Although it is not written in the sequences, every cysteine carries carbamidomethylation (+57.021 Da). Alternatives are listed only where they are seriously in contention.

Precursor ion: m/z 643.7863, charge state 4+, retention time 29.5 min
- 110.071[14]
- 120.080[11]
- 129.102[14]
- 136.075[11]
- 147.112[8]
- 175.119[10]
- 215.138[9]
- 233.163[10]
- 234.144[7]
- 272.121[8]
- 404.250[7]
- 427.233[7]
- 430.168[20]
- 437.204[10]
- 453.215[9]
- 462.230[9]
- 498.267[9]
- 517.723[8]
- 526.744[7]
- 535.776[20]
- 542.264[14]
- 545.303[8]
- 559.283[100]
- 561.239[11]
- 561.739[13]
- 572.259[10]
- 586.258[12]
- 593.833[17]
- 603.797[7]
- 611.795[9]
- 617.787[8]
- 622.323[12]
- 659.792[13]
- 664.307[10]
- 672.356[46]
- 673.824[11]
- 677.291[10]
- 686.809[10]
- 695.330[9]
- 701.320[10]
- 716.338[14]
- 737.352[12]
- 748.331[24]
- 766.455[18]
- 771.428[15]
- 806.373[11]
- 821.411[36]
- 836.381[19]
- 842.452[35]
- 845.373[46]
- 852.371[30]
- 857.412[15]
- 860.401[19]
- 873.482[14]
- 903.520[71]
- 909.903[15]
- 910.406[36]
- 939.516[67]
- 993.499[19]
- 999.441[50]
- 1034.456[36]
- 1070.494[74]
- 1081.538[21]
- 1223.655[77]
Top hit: VTHNGLCHSDLHMAFDDW[Dioxidation]GISK, weak
Observed mass: 2571.116 Da
Fragment ions:
- 110.071[14] = Imm-H
- 120.080[11] = Imm-F
- 129.102[14] = y1-18
- 136.075[11] = ?
- 147.112[8] = y1
- 175.119[10] = ?
- 215.138[9] = ?
- 233.163[10] = ?
- 234.144[7] = y2
- 272.121[8] = ?
- 404.250[7] = y4
- 427.233[7] = ?
- 430.168[20] = ?
- 437.204[10] = ?
- 453.215[9] = ?
- 462.230[9] = ?
- 498.267[9] = ?
- 517.723[8] = ?
- 526.744[7] = y9-18^2
- 535.776[20] = ?
- 542.264[14] = ?
- 545.303[8] = ?
- 559.283[100] = ?
- 561.239[11] = b10^2
- 561.739[13] = b10^2+i
- 572.259[10] = ?
- 586.258[12] = ?
- 593.833[17] = ?
- 603.797[7] = ?
- 611.795[9] = ?
- 617.787[8] = b11^2
- 622.323[12] = b6
- 659.792[13] = ?
- 664.307[10] = ?
- 672.356[46] = ?
- 673.824[11] = ?
- 677.291[10] = ?
- 686.809[10] = ?
- 695.330[9] = ?
- 701.320[10] = ?
- 716.338[14] = ?
- 737.352[12] = y6
- 748.331[24] = ?
- 766.455[18] = ?
- 771.428[15] = ?
- 806.373[11] = ?
- 821.411[36] = ?
- 836.381[19] = ?
- 842.452[35] = ?
- 845.373[46] = ?
- 852.371[30] = y7
- 857.412[15] = ?
- 860.401[19] = ?
- 873.482[14] = ?
- 903.520[71] = ?
- 909.903[15] = b16-17^2
- 910.406[36] = ?
- 939.516[67] = ?
- 993.499[19] = ?
- 999.441[50] = y8
- 1034.456[36] = ?
- 1070.494[74] = y9
- 1081.538[21] = ?
- 1223.655[77] = ?

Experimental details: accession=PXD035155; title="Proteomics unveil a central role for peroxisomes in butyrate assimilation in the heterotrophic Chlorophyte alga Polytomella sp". Origin (species): Polytomella sp. SAG 198.80. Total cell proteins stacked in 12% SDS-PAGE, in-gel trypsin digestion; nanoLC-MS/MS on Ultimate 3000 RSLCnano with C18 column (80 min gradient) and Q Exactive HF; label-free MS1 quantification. The sample: strain: SAG 198.80; material: cells; medium: HBP medium with butyrate (1 gC/L); time: exponential growth phase. Protein cleavage by trypsin. Instrument for these spectra: Q Exactive HF.